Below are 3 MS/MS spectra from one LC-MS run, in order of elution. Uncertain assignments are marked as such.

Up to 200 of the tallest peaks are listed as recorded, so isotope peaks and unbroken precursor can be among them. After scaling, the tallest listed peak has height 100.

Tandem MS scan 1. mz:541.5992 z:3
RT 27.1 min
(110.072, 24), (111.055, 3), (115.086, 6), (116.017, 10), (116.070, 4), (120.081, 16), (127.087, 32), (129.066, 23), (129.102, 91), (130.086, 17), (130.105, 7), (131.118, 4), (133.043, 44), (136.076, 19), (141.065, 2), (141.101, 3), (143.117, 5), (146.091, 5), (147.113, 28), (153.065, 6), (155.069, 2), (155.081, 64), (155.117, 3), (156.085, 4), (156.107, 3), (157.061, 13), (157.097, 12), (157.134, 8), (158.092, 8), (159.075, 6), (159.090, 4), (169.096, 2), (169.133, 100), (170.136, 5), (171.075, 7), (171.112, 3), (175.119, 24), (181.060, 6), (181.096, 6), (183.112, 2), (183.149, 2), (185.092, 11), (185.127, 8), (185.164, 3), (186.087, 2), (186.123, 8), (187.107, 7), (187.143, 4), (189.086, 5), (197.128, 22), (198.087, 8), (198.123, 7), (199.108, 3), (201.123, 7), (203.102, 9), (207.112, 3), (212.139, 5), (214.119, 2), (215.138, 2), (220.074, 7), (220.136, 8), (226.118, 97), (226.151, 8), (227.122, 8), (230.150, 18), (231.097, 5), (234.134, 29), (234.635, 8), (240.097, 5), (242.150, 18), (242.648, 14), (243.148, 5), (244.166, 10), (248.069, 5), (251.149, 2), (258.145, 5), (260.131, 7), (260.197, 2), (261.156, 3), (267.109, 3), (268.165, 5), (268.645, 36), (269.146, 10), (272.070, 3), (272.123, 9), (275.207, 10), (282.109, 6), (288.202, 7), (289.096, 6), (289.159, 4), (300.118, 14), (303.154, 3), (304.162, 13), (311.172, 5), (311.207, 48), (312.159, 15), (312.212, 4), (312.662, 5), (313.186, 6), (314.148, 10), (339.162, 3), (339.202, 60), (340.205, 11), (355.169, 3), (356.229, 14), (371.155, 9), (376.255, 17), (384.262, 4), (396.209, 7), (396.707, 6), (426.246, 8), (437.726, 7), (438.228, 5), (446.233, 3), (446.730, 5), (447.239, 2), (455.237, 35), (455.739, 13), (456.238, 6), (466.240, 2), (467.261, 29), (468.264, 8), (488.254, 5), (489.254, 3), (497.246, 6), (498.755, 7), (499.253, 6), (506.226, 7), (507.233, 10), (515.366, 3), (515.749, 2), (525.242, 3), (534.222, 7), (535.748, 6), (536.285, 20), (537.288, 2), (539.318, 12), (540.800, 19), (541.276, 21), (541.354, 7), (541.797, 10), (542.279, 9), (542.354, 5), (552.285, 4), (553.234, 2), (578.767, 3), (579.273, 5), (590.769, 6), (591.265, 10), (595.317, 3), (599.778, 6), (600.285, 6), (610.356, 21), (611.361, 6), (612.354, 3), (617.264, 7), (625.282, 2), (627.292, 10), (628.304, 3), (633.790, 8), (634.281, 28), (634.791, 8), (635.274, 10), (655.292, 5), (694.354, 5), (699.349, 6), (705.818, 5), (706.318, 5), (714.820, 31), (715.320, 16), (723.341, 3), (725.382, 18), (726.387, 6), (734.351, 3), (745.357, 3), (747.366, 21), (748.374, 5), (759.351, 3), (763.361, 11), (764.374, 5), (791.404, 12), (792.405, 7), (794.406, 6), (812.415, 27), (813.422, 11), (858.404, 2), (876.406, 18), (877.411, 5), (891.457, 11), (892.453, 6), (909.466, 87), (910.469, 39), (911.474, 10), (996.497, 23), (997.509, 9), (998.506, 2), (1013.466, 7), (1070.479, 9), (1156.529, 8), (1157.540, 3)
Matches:
- (+26.02)-AGALQC(+57.02)SPSDAYTKK | 90%
Explained intensity: 53%
Taxon: Homo sapiens
Assigned peaks:
127.087 a2
129.066 int. GA
129.102 y1-H2O
130.086 y1-NH3
130.105 y1-H2O iso1
133.043 C(cam) immonium
136.076 Y immonium
147.113 y1
155.081 b2
156.085 b2 iso1
157.097 int. SP-CO
157.134 int. AL-CO
185.092 int. SP
185.127 int. AL
198.123 a3
212.139 int. TK-H2O
220.074 int. C(+57.02)S-CO
226.118 b3
227.122 b3 iso1
230.150 int. TK
242.150 int. LQ
248.069 int. C(+57.02)S
261.156 y4-H2O²⁺
272.123 int. SPS
275.207 y2
282.109 int. PSD-H2O
289.096 int. QC(+57.02)
300.118 int. PSD
311.207 a4
312.212 a4 iso1
313.186 int. ALQ
339.202 b4
340.205 b4 iso1
371.155 int. PSDA
376.255 y3
446.233 y8-H2O²⁺
455.237 y8²⁺
455.739 y8²⁺ iso1
456.238 y8²⁺ iso2
467.261 b5
468.264 b5 iso1
498.755 y9²⁺
499.253 y9²⁺ iso1
534.222 int. PSDAY
539.318 y4
578.767 y10²⁺
610.356 y5
611.361 y5 iso1
627.292 b6
633.790 y11-H2O²⁺
634.281 y11-NH3²⁺
725.382 y6
726.387 y6 iso1
763.361 y14²⁺
794.406 y7-H2O
812.415 y7
813.422 y7 iso1
891.457 y8-H2O
892.453 y8-H2O iso1
909.466 y8
910.469 y8 iso1
911.474 y8 iso2
996.497 y9
1156.529 y10
1157.540 y10 iso1

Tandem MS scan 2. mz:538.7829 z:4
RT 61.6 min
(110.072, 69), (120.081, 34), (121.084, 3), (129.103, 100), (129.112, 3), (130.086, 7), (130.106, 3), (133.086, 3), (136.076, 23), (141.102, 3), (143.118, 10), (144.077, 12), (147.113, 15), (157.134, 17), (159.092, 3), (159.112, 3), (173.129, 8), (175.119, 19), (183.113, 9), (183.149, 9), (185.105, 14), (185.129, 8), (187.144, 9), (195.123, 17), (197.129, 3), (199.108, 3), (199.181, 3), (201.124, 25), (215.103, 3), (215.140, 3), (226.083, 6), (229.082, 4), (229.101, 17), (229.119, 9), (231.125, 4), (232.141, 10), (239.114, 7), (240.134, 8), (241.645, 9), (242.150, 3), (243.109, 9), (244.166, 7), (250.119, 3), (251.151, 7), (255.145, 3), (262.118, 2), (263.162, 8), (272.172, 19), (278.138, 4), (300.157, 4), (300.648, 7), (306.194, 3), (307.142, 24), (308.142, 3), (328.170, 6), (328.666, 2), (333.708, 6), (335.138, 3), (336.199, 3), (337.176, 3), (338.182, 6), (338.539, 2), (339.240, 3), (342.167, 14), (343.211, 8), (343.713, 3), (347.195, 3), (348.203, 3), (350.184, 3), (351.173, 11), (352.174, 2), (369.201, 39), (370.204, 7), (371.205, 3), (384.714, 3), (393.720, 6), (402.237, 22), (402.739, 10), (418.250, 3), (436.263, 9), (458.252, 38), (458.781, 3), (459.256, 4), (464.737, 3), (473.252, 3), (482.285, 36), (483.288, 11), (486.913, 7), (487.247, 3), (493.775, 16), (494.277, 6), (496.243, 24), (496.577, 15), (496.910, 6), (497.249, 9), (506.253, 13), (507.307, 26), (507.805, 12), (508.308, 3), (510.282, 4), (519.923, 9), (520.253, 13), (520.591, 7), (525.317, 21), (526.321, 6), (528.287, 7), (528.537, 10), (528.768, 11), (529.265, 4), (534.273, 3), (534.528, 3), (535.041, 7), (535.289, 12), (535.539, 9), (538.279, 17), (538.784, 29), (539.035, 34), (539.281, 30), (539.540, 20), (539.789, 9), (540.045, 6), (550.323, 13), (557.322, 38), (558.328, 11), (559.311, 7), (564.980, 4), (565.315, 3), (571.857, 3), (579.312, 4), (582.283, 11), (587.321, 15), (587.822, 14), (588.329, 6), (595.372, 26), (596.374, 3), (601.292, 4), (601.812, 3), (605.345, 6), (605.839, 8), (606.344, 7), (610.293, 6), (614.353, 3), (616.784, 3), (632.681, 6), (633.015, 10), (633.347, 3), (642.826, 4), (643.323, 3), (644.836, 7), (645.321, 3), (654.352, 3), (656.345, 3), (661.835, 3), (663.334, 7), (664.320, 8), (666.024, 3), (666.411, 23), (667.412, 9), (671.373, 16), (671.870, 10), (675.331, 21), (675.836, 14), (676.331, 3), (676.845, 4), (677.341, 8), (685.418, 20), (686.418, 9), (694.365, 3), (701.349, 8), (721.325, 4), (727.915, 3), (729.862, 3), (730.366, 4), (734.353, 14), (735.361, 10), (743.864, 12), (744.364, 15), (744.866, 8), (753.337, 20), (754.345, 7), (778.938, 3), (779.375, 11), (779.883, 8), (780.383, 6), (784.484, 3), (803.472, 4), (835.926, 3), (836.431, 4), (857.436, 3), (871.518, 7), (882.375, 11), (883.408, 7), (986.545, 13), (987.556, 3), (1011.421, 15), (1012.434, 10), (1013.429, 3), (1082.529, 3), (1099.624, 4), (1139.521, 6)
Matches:
- C(+57.02)LPRQ(-17.03)DEEKPLHALLHGR | 70%
- another sequence or form | 30%
Assigned peaks:
110.072 H immonium
175.119 y1
185.105 y3²⁺
232.141 y2
241.645 y4²⁺
306.194 y8³⁺
333.708 y6²⁺
338.539 y9³⁺
339.240 int. KPL
348.203 int. PLH
369.201 y3
370.204 y3 iso1
371.205 y3 iso2
393.720 y7-NH3²⁺
402.237 y7²⁺
402.739 y7²⁺ iso1
458.781 y8²⁺
482.285 y4
483.288 y4 iso1
496.243 b12³⁺
496.577 b12³⁺ iso1
496.910 b12³⁺ iso2
497.249 b12³⁺ iso3
507.307 y9²⁺
507.805 y9²⁺ iso1
508.308 y9²⁺ iso2
519.923 b13³⁺
520.253 b13³⁺ iso1
520.591 b13³⁺ iso2
534.273 precursor-H2O⁴⁺
534.528 precursor-NH3⁴⁺
538.784 precursor⁴⁺
539.035 precursor⁴⁺ iso1
539.281 precursor⁴⁺ iso2
595.372 y5
596.374 y5 iso1
666.411 y6
667.412 y6 iso1
675.331 b11²⁺
675.836 b11²⁺ iso1
743.864 b12²⁺
744.364 b12²⁺ iso1
744.866 b12²⁺ iso2
753.337 b6
754.345 b6 iso1
779.375 b13²⁺
779.883 b13²⁺ iso1
780.383 b13²⁺ iso2
803.472 y7
835.926 b14²⁺
836.431 b14²⁺ iso1
882.375 b7
1011.421 b8
1139.521 b9

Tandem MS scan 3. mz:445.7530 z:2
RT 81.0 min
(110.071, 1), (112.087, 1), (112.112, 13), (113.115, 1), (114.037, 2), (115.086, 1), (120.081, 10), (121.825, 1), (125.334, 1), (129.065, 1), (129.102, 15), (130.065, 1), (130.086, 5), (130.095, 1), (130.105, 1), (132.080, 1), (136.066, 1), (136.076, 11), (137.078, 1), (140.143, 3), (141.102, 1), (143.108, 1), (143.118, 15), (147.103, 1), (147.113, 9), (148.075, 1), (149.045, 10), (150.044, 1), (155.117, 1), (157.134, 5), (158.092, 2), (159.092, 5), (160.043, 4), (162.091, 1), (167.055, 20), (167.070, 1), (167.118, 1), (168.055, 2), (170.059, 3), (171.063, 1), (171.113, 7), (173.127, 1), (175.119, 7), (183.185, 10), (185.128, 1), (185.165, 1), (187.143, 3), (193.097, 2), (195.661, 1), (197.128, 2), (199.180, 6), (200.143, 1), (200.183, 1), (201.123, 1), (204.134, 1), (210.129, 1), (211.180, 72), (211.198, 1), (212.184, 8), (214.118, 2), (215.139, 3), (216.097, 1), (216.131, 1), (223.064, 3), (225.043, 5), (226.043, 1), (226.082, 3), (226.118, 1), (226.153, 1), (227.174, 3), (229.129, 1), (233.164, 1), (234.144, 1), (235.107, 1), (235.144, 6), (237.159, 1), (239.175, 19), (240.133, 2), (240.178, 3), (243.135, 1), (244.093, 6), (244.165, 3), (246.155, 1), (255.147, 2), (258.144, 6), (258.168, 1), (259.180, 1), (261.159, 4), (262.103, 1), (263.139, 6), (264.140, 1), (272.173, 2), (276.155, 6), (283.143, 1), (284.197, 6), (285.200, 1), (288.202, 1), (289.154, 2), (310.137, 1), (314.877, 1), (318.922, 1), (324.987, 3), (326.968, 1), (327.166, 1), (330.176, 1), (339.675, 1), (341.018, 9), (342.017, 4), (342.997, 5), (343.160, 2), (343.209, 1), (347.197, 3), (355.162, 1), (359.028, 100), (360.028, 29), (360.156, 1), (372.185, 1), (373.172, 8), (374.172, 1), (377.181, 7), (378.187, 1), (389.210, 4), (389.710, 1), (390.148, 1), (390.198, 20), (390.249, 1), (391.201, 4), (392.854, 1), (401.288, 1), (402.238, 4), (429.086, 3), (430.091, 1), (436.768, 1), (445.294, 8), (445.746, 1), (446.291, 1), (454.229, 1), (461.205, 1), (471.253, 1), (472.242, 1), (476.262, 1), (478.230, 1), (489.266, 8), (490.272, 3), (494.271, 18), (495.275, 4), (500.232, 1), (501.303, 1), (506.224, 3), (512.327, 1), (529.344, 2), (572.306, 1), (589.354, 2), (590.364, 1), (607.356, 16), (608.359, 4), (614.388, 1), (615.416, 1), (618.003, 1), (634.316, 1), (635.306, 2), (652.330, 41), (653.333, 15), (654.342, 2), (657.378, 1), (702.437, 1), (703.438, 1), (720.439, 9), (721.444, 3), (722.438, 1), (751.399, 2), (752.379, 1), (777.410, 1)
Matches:
- (+26.02)-IVYVNEK | 85%
- another sequence or form | 15%
Explained intensity: 39%
Taxon: Homo sapiens
Assigned peaks:
112.112 a1
113.115 a1 iso1
129.102 y1-H2O
130.086 y1-NH3
136.076 Y immonium
137.078 Y immonium iso1
147.113 y1
211.180 a2
212.184 a2 iso1
239.175 b2
240.178 b2 iso1
258.144 y2-H2O
276.155 y2
343.160 int. VNE
372.185 y3-H2O
373.172 y3-NH3
374.172 y3-NH3 iso1
377.181 int. YVN
378.187 int. YVN iso1
390.198 y3
391.201 y3 iso1
402.238 b3
471.253 y4-H2O
472.242 y4-NH3
489.266 y4
490.272 y4 iso1
501.303 b4
506.224 int. YVNE
634.316 y5-H2O
635.306 y5-NH3
652.330 y5
653.333 y5 iso1
654.342 y5 iso2
751.399 y6

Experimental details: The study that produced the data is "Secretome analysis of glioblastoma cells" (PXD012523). Sample from Homo sapiens. The study asks which proteins glioblastoma cells secrete under hypoxia in a PERK-dependent way. Conditioned serum-free media from LN308 cells were collected after 72 h under hypoxia or normoxia, with or without the PERK inhibitor GSK2606414, and analysed by label-free shotgun proteomics. Sample details: strain: LN308 glioblastoma cell line; material: conditioned medium (secretome); medium: serum-free DMEM; extract: ethanol-precipitated proteins, tryptic digest. Protein digestion was performed with trypsin. Acquisition: HCD on Q Exactive.